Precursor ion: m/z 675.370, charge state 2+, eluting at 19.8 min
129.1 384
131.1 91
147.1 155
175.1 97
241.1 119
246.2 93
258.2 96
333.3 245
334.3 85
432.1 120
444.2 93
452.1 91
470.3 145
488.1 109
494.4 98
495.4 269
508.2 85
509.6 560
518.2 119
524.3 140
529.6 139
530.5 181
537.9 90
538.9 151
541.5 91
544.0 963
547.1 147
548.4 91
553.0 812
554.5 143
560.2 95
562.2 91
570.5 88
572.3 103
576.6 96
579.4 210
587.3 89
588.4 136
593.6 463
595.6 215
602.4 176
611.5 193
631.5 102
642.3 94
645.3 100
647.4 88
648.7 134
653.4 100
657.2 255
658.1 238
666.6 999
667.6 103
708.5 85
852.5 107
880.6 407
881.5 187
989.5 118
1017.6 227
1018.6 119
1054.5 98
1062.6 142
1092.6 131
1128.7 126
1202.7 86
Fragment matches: y1 147.1; y2 246.2; y3 333.3; y4 470.3; y6 642.3; y10 1092.6; b2 258.2; b4 524.3; b6 708.5; b8 880.6; b9 1017.6; b9^2 509.6; b10^2 553.0; y1-H2O 129.1; b2-NH3 241.1; b10-H2O^2 544.0; a8 852.5; parent-H2O^2 666.6; b8+i 881.5; b9+i 1018.6
Sequence: TRHEALTAHSVK (prob. 0.99)
Modified residues: none; Formula: C57H96N20O18; Monoisotopic mass: 1348.7211 Da; Share of listed intensity explained: 51%; Bond coverage: 7 of 11; Protein's organism: Trypanosoma brucei

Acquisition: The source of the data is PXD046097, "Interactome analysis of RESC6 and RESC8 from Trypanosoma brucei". Taxon: Trypanosoma brucei. Experimental condition: strain: procyclic form 29-13; material: mitochondrial extract; extract: streptavidin pulldown of biotinylated proteins; genotype: RESC6-TurboID, RESC14 RNAi. The protease used was trypsin. Mass spectrometer Orbitrap Fusion Lumos, fragmentation HCD. Low-resolution MS/MS; allow 0.5 m/z on fragment masses.